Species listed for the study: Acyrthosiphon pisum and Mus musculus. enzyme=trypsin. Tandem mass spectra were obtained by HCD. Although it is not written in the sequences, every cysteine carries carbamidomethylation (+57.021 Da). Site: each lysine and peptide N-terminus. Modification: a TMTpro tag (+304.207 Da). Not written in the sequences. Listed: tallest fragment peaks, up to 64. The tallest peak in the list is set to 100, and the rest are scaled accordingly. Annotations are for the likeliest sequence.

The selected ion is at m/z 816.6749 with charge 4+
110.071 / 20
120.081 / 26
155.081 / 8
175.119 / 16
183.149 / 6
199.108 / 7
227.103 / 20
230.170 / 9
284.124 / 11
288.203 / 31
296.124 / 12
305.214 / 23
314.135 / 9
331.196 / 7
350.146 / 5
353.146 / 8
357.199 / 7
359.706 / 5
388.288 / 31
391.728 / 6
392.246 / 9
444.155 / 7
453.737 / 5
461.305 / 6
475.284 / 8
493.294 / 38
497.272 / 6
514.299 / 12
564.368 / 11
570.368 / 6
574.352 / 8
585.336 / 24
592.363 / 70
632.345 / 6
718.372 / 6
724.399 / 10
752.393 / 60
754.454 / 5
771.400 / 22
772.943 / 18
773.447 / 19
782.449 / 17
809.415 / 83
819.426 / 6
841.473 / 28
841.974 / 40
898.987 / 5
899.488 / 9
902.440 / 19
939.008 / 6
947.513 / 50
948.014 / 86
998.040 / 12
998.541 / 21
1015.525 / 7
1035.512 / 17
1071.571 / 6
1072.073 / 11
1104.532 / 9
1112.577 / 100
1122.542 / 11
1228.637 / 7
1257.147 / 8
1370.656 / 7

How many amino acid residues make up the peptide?
24 residues long.

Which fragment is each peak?
y1 +R 175.119, y2 +L 288.203, y4 +PE 514.299, y5 +A 585.336, y7 +GE 771.400, y8 +M 902.440, y9 +L 1015.525, y10 +P 1112.577, y11++ +K 772.943, y12++ +H 841.473, y13++ +D 898.987, y14++ +P 947.513, y15++ +T 998.040, y16++ +F 1071.571, b1 +S 392.246, b2 +T 493.294, b3 +V 592.363, b4 +C 752.393, b5 +G 809.415, b7 +PE 1035.512, b8 +S 1122.542, b10 +FT 1370.656, y4-NH3 497.272, y14-NH3++ 939.008, b2-H2O 475.284, b3-H2O 574.352, b8-H2O 1104.532, a3 564.368, a4 724.399, int GP 155.081, int TP 199.108, int PE 227.103, int GPE 284.124, int PES-H2O 296.124, int PES 314.135, int PDH 350.146, int CGPE 444.155, int HK 570.368, int PDHK 782.449, immonium H 110.071, immonium F 120.081, intact tag 305.214, y11++ isotope 773.447, y12++ isotope 841.974, y13++ isotope 899.488, y14++ isotope 948.014, y15++ isotope 998.541, y16++ isotope 1072.073

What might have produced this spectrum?
STVCGPESFTPDHKPLMGEAPELR
Certainty: 99%

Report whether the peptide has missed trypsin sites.
None present.

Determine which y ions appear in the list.
y1, y2, y4, y5, y7, y8, y9, y10, y11, y12, y13, y14, y15 and y16.

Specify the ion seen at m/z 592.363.
The peak at m/z 592.363 is assigned to b3, which represents the first 3 residues (STV), charge 1+.